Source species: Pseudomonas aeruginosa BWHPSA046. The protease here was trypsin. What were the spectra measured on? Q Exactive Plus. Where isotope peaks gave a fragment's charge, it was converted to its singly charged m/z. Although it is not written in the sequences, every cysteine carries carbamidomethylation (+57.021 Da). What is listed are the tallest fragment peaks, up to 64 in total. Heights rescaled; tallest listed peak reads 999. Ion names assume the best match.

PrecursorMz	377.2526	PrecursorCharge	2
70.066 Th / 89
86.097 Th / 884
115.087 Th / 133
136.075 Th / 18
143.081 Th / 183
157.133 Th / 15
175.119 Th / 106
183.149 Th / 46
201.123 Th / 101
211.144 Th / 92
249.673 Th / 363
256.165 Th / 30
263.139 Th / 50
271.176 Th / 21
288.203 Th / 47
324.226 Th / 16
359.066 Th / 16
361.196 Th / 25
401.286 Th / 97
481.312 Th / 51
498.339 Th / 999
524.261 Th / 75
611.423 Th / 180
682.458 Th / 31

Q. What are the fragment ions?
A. 70.066 imm P; 86.097 imm L/I; 115.087 a(2); 143.081 b(2); 175.119 y(1); 183.149 internal LP-CO; 211.144 internal LP; 249.673 y(4) 2+; 256.165 b(3); 271.176 y(2)-NH3; 288.203 y(2); 324.226 internal LPL; 401.286 y(3); 481.312 y(4)-NH3; 498.339 y(4); 611.423 y(5); 682.458 y(6)

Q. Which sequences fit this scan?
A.
- AALPLLR	secure, 99%

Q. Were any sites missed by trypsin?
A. The peptide contains none.

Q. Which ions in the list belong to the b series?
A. b2 and b3.

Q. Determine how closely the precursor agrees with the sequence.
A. The calculated m/z is 377.2527, so the error is -0.3 ppm.